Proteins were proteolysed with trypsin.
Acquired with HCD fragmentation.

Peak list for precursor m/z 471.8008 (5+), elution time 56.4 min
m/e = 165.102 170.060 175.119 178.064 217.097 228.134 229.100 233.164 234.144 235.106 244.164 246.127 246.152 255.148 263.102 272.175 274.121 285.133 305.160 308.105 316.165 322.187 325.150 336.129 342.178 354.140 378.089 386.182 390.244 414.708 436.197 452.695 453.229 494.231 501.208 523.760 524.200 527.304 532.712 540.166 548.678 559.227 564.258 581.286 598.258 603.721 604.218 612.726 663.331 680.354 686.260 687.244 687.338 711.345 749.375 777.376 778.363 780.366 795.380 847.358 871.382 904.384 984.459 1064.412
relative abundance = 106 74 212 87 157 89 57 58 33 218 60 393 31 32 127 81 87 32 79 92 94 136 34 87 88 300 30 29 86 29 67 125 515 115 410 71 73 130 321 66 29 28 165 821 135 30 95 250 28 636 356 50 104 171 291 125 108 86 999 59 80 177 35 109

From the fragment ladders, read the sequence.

With m/z 471.8008 and charge 5+, the precursor has a neutral mass of 2353.968 Da.

The y series goes from the C-terminus, and its starting value is water plus a proton (19.018):
y2 234.144: +215.126 = a gap that may be K + S (this step gives no order)
y3 390.244: +156.100 = R
y4 527.304: +137.060 = H
y5 687.338: +160.034 = C(+57.02)
y6 847.358: +160.020 = C(+57.02)
y7 904.384: +57.026 = G
y8 1064.412: +160.028 = C(+57.02)
Remainder from the last y ion to MH+: 1290.56 = unidentified residues

For the b series, read from the N-terminus and start from a proton (1.007):
b ion 354.140: +353.133 = unidentified residues
b ion 501.208: +147.068 = F
b ion 598.258: +97.050 = P
b ion 711.345: +113.087 = L/I
b ion 871.382: +160.037 = C(+57.02)
b ion 984.459: +113.077 = L/I

From b 984.459, y 1064.412 and the neutral mass: 307.11 = a gap that may be C(+57.02) + F (this step gives no order)

Putting the steps together: [353.133 Da]FPLC[+57.0215]L[307.11 Da]C[+57.0215]GC[+57.0215]C[+57.0215]HR[215.126 Da]. This is not a full sequence. I and L are not distinguished.

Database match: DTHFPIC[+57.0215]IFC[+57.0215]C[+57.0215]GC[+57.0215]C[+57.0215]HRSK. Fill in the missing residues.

- DTH: calculated 353.134, observed 353.133
- FC[+57.0215]: calculated 307.099, observed 307.11
- SK: calculated 215.127, observed 215.126
The whole peptide comes to 2353.964 Da, against 2353.968 measured.

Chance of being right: 0.99
What each peak is: 501.208 -> b4+, 686.260 -> y10++, 532.712 -> y8++, 354.140 -> b3+, 612.726 -> y9++, 904.384 -> y7+, 711.345 -> b6+, 598.258 -> b5+, 527.304 -> y4+, 452.695 -> y7++, 1064.412 -> y8+, 687.338 -> y5+, 604.218 -> y9-NH3++, 336.129 -> b3-H2O+, 390.244 -> y3+, 871.382 -> b7+, 524.200 -> y8-NH3++, 847.358 -> y6+, 984.459 -> b8+, 234.144 -> y2+, 255.148 -> y4-H2O++, 603.721 -> y9-H2O++, 378.089 -> internal C[+57.0215]C[+57.0215]G, 386.182 -> internal THF